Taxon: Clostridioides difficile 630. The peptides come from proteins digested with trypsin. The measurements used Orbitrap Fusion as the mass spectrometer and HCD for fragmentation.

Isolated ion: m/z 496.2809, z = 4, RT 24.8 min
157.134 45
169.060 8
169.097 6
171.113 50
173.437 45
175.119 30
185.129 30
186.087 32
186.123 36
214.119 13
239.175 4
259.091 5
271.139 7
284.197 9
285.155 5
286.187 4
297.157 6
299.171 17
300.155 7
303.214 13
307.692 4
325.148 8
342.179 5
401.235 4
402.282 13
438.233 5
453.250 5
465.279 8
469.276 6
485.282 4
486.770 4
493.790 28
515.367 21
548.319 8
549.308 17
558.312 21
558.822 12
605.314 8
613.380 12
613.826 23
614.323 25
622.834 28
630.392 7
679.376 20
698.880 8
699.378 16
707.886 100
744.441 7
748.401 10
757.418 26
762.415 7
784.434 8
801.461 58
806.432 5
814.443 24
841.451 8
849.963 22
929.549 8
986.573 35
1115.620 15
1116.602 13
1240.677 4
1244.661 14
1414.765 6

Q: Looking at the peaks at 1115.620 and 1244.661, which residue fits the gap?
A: Observed 129.041, residue mass 129.043, matched to glutamate (E).

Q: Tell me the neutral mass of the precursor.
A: It comes to 1981.094 Da, via (m/z − 1.00728) × 4.

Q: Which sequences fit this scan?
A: VALANVGLEEGKGNDLVKR
Est. probability: 99%
Alternatives: -

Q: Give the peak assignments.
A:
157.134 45 int AL-CO
169.060 8 ?
169.097 6 ?
171.113 50 b2
173.437 45 ?
175.119 30 y1
185.129 30 int AL
186.087 32 int AN
186.123 36 int GK
214.119 13 int NV
239.175 4 ?
259.091 5 int EE
271.139 7 int NVG
284.197 9 b3
285.155 5 int ANV
286.187 4 y2-NH3
297.157 6 ?
299.171 17 int LAN
300.155 7 int GLE
303.214 13 y2
307.692 4 ?
325.148 8 ?
342.179 5 int ANVG
401.235 4 y7^2
402.282 13 y3
438.233 5 ?
453.250 5 y12^3
465.279 8 y8^2
469.276 6 b5
485.282 4 y9-NH3^2
486.770 4 ?
493.790 28 y9^2
515.367 21 y4
548.319 8 ?
549.308 17 y10-H2O^2
558.312 21 y10^2
558.822 12 ?
605.314 8 ?
613.380 12 ?
613.826 23 y11-H2O^2
614.323 25 y11-NH3^2
622.834 28 y11^2
630.392 7 y5
679.376 20 y12^2
698.880 8 y13-H2O^2
699.378 16 y13-NH3^2
707.886 100 y13^2
744.441 7 y6
748.401 10 ?
757.418 26 y14^2
762.415 7 ?
784.434 8 y7-NH3
801.461 58 y7
806.432 5 ?
814.443 24 y15^2
841.451 8 y16-NH3^2
849.963 22 y16^2
929.549 8 y8
986.573 35 y9
1115.620 15 y10
1116.602 13 ?
1240.677 4 ?
1244.661 14 y11
1414.765 6 y13

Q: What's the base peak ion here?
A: The ion y13^2 accounts for m/z 707.886: the last 13 residues (GLEEGKGNDLVKR), charge 2+.

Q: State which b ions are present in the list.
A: b2, b3 and b5.